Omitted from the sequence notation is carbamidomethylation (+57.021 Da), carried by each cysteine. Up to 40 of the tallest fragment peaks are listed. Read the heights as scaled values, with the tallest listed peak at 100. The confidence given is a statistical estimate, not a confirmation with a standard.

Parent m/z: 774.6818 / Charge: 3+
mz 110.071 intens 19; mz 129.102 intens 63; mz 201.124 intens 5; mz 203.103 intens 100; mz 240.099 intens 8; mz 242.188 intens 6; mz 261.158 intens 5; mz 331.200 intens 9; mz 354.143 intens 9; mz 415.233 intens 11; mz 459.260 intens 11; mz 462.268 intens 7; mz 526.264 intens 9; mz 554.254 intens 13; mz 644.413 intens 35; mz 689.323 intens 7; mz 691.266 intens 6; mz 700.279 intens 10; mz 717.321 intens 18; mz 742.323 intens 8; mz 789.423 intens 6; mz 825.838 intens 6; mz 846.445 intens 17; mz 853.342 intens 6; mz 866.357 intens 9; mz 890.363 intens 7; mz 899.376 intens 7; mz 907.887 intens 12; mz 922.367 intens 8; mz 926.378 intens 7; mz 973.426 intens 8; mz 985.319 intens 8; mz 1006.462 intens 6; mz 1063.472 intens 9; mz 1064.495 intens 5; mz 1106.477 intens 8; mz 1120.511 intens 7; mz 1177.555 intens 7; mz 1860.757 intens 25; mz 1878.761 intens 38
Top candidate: LSSEHYSSQSHGNSM(+15.99)TELKPS 90%
Modifications: oxidation on M15
Formula: C95H148N28O38S
Theoretical neutral mass: 2321.0230 Da
Precursor mass error: +0.2 ppm
Intensity explained: 49%
Bonds covered: 7 of 20
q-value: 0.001
Observed mass: 2321.024 Da
Labelled peaks: 110.071 [immonium H] | 201.124 [b(2)] | 203.103 [y(2)] | 242.188 [int(LK)] | 331.200 [y(3)] | 354.143 [int(SEH)] | 526.264 [a(5)] | 554.254 [b(5)] | 689.323 [a(6)] | 717.321 [b(6)] | 866.357 [b(16)-H2O^2] | 1106.477 [b(10)] | 1860.757 [b(17)-H2O] | 1878.761 [b(17)]

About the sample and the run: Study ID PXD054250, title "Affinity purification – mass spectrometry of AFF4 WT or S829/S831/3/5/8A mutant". The sample material stems from Homo sapiens. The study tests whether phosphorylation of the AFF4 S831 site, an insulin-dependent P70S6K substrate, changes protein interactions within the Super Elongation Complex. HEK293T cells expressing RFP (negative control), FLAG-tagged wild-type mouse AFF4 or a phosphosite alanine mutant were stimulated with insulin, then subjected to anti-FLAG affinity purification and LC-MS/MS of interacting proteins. Recorded for this sample: strain: HEK293T; material: cells; treatment: insulin; dose: 100 nM; time: 30 min; extract: anti-FLAG immunoprecipitation. The peptides result from digestion with trypsin. The measurements were made on Orbitrap Fusion Lumos. These are deconvoluted peaks, so an ion of higher charge, the precursor included, can appear at its 1+ m/z.